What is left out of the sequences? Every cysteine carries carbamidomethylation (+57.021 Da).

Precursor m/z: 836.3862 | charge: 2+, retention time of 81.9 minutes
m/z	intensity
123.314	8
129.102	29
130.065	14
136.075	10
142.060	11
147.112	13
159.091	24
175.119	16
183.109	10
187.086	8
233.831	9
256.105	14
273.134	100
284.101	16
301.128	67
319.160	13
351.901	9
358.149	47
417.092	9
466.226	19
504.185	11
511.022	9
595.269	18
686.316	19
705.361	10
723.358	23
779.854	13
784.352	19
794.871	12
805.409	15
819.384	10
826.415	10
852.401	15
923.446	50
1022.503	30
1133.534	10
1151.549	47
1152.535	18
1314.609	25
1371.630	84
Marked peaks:
- y1, 147.11
- y3, 319.16
- y4, 466.23
- y5, 595.27
- y6, 723.36
- y7, 852.40
- y8, 923.45
- y9, 1022.50
- y10, 1151.55
- y11, 1314.61
- y12, 1371.63
- y12++, 686.32
- b2, 301.13
- b3, 358.15
- y1-H2O, 129.10
- y6-H2O, 705.36
- y10-H2O, 1133.53
- b2-NH3, 284.10
- b4-NH3, 504.19
- a2, 273.13
- immonium Y, 136.08
- immonium W, 159.09
Best candidate: NWGYEVAEKEFGDK (99%)
Chemical formula: C76H106N18O25; Precursor mass error: +0.1 ppm; Matched intensity: 76%; Bonds covered: 11 of 13; Protein: Isocitrate dehydrogenase [NADP] (BATR1942_12350, A0ABM5M049); Residues: 234-247; Observed mass: 1670.758 Da; Order not fixed by the main ion series: N1-W2, G12-D13

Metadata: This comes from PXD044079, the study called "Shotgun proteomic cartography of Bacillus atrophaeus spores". The material is from Bacillus atrophaeus ATCC 9372. The protease used was trypsin. The mass spectrometer was Q Exactive HF.